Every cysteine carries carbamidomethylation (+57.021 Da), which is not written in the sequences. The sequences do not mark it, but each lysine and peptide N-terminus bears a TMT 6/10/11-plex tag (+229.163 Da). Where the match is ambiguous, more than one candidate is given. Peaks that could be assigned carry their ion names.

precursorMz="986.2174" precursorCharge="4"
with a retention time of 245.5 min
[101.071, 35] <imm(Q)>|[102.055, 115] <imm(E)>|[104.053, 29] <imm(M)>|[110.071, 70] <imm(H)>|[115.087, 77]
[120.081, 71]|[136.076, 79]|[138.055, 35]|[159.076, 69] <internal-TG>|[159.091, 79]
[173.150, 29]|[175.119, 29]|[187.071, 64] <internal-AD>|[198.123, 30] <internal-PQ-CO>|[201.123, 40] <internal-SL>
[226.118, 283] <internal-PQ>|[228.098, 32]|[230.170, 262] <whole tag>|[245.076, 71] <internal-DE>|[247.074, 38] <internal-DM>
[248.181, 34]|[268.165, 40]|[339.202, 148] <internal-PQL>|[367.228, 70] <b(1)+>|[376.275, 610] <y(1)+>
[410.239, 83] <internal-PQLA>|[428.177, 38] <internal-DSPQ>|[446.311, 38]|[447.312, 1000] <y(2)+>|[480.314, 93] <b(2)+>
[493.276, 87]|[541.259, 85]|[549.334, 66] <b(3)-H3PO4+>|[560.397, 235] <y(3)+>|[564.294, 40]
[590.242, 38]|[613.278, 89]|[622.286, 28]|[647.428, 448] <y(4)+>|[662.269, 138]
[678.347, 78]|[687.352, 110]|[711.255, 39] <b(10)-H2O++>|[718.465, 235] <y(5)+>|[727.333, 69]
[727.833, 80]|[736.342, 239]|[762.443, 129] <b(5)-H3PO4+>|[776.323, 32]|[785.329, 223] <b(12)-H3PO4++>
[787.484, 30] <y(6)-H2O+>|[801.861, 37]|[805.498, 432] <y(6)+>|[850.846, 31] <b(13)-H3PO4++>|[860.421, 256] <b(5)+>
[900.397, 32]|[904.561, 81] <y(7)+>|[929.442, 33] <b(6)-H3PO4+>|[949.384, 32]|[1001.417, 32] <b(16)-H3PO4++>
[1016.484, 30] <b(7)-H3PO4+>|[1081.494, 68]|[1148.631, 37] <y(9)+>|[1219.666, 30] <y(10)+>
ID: HLS[+79.9663]NVS[+79.9663]STGS[+79.9663]IDMVDSPQLATLADEVSASLAK, probability 25%; or HLS[+79.9663]NVSS[+79.9663]TGS[+79.9663]IDMVDSPQLATLADEVSASLAK, probability 25%; or HLS[+79.9663]NVS[+79.9663]ST[+79.9663]GSIDMVDSPQLATLADEVSASLAK, probability 15%; or HLS[+79.9663]NVS[+79.9663]S[+79.9663]TGSIDMVDSPQLATLADEVSASLAK, probability 10%; or another sequence or form, probability 25%
The fragments leave the site open.
Neutral mass: 3940.840 Da

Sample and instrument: The sample derives from Mus musculus. Experimental condition: method: TMT labelled, phosphopeptide enrichment, LC-MS/MS. Peptides were produced with trypsin as the protease. Acquired with HCD fragmentation.